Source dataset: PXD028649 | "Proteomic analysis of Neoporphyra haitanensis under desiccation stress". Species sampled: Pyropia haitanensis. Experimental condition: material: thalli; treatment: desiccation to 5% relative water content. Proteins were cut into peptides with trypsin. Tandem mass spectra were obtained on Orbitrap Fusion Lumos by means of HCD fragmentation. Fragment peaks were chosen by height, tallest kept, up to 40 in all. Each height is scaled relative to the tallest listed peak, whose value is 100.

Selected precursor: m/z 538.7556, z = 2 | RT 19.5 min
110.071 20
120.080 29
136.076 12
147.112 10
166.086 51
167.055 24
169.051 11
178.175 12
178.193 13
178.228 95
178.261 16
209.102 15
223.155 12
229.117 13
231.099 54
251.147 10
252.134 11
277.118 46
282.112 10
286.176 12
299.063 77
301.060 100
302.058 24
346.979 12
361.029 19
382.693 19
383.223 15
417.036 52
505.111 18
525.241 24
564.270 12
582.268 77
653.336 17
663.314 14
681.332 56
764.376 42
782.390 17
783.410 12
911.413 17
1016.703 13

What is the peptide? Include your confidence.
- AHGSTAGVTEF	99%

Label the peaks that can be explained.
110.071 is imm(H); 120.080 is imm(F); 166.086 is y1; 209.102 is b2; 277.118 is y2-18; 382.693 is b9-18^2; 525.241 is b6; 582.268 is b7; 653.336 is a8; 663.314 is b8-18; 681.332 is b8; 764.376 is b9-18; 782.390 is b9; 911.413 is b10

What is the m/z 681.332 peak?
Peak at m/z 681.332, assigned b8: the first 8 residues (AHGSTAGV), charge 1+.